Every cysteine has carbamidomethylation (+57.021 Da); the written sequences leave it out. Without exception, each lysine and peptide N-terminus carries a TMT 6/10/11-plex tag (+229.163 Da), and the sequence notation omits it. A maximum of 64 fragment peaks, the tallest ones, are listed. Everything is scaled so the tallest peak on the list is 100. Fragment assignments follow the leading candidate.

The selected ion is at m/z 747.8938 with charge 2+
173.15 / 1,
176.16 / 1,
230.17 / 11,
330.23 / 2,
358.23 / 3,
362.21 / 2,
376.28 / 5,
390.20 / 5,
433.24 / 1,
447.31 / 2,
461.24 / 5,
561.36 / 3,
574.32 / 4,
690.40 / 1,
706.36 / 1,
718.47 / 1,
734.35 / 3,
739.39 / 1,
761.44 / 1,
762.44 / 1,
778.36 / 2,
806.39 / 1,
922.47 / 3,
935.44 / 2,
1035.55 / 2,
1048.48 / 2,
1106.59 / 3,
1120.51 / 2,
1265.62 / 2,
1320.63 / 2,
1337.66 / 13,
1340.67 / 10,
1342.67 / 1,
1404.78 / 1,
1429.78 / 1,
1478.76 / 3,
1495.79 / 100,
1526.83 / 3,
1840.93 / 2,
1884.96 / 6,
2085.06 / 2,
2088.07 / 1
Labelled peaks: 376.28 = y1, 447.31 = y2, 561.36 = y3, 690.40 = y4, 761.44 = y5, 390.20 = b1, 461.24 = b2, 574.32 = b3, 734.35 = b4, 1048.48 = b7, 362.21 = a1, 433.24 = a2, 706.36 = a4, 230.17 = cleaved tag
Putative peptide: CALCAENAK (99%)
Chemical formula: C56[13C]8H109N15[15N]2O19S2; Calculated mass: 1493.7736 Da; Bond coverage: 8 of 8; Taxon: Homo sapiens; Observed mass: 1493.773 Da; Order taken from the database: none

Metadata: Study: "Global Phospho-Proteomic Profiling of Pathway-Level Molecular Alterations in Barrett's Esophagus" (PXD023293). This one is from Homo sapiens. The proteins were cleaved with trypsin. What were the spectra measured on? Q Exactive HF-X. Fragment peaks have been charge-reduced to 1+ wherever their charge could be determined.